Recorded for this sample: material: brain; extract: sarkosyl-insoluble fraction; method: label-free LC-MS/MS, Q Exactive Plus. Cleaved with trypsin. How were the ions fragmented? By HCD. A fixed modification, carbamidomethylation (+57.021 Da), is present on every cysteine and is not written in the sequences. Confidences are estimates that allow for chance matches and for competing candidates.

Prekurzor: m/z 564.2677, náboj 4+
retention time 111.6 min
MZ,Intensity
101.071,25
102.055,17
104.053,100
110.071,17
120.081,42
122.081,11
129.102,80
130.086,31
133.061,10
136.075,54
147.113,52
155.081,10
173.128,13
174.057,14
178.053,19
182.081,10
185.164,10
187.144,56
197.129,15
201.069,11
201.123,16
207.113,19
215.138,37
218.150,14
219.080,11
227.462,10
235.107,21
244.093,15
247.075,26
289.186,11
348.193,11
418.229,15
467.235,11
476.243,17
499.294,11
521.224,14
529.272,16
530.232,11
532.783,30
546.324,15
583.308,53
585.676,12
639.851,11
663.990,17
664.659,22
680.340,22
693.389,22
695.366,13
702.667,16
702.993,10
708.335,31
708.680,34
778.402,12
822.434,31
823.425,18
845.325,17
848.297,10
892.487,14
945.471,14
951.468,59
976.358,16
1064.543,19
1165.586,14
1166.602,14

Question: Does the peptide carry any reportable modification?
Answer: No modifications to list.

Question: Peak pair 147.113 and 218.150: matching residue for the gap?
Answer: For a gap of 71.037, the match is alanine (A), with residue mass 71.037.

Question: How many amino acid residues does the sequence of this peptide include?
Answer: 19 residues in total.

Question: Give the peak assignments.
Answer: 147.113 (y1); 218.150 (y2); 289.186 (y3); 418.229 (y4); 546.324 (y5); 693.389 (y6); 822.434 (y7); 951.468 (y8); 476.243 (y8 2+); 532.783 (y9 2+); 583.308 (y10 2+); 639.851 (y11 2+); 708.335 (y18 3+); 247.075 (b2); 848.297 (b7); 976.358 (b8); 129.102 (y1-H2O); 130.086 (y1-NH3); 201.123 (y2-NH3); 467.235 (y8-H2O 2+); 695.366 (y12-NH3 2+); 219.080 (a2); 187.144 (int IT-CO); 197.129 (int IT-H2O); 215.138 (int IT); 244.093 (int DQ); 101.071 (imm Q); 102.055 (imm E); 104.053 (imm M); 120.081 (imm F)

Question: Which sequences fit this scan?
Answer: MDQDKDDQITLEEFKEAAK
How sure: 0.99

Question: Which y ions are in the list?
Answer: y1, y2, y3, y4, y5, y6, y7, y8, y9, y10, y11 and y18.

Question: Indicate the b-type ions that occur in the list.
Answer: b2, b7 and b8.